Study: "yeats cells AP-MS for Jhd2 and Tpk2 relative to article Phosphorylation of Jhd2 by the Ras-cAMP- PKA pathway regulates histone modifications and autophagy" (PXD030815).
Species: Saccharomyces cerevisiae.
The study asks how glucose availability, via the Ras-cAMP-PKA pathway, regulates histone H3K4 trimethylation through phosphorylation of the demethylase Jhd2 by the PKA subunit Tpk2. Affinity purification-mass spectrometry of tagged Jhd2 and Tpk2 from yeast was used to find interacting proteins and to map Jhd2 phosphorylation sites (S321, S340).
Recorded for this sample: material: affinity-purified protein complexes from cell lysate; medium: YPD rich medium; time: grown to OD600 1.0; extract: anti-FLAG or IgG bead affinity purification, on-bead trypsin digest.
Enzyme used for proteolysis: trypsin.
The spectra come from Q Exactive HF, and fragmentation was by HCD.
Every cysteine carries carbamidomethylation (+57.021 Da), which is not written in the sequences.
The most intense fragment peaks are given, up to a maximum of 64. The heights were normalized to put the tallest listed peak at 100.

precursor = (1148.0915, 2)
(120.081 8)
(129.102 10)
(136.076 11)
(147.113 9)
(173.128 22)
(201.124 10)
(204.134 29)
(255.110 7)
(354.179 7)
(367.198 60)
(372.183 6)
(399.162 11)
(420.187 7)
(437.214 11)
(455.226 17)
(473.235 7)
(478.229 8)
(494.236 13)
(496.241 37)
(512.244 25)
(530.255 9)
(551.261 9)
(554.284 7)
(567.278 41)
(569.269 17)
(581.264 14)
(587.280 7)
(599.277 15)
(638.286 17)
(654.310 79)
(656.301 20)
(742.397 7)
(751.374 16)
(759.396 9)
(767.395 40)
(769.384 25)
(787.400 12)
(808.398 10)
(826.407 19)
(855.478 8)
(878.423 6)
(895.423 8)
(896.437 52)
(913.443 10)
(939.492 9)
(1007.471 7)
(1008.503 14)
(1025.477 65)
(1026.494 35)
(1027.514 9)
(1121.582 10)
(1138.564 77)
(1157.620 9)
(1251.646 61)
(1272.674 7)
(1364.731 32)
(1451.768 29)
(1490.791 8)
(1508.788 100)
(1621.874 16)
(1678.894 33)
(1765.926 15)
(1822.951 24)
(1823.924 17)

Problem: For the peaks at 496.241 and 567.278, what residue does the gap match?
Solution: The residue mass of alanine (A) is 71.037, which matches the gap of 71.037.

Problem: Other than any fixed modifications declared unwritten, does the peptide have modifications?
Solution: None.

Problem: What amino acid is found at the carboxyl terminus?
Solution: K, lysine.

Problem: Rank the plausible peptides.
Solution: SLGGGTGSGLGSLLLEELSAEYGK
ID confidence: near certain, 99%
Lower-ranked matches: none

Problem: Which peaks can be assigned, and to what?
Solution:
- 129.102: y1-H2O
- 136.076: imm(Y)
- 147.113: y1
- 173.128: a2
- 201.124: b2
- 204.134: y2
- 354.179: b5-H2O
- 367.198: y3
- 455.226: b6-H2O
- 473.235: b6
- 478.229: y4-H2O
- 496.241: y4
- 512.244: b7-H2O
- 530.255: b7
- 567.278: y5
- 599.277: b8-H2O
- 654.310: y6
- 656.301: b9-H2O
- 759.396: a10
- 767.395: y7
- 769.384: b10-H2O
- 787.400: b10
- 826.407: b11-H2O
- 878.423: y8-H2O
- 896.437: y8
- 913.443: b12-H2O
- 1007.471: y9-H2O
- 1025.477: y9
- 1138.564: y10
- 1157.620: b14
- 1251.646: y11
- 1364.731: y12
- 1451.768: y13
- 1490.791: y14-H2O
- 1508.788: y14
- 1621.874: y15
- 1678.894: y16
- 1765.926: y17
- 1822.951: y18

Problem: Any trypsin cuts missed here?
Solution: Missed cleavages: none.

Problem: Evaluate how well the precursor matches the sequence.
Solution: Theory gives m/z 1148.0894; the error is then +1.9 ppm.

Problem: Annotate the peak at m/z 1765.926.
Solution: Ion y17 is the peak at m/z 1765.926: the last 17 residues (SGLGSLLLEELSAEYGK), charge 1+.

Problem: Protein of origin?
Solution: Tubulin alpha-1 chain (TUB1, P09733), residues 141 to 164.